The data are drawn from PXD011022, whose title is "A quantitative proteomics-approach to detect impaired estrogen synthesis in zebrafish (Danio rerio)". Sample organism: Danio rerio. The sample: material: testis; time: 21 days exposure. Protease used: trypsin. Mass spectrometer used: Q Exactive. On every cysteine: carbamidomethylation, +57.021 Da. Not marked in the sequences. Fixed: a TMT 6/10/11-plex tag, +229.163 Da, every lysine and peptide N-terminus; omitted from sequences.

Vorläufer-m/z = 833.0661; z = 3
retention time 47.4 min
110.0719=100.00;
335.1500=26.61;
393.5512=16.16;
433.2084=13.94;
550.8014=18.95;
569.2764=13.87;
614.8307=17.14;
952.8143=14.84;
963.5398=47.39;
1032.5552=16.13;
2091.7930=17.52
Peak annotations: 110.0719 = Imm-H; 335.1500 = y2; 550.8014 = b8++; 614.8307 = b9++; 963.5398 = b7
Proposed peptide: GILGYTEHQVVSTDFNGDCR
Confidence: 60%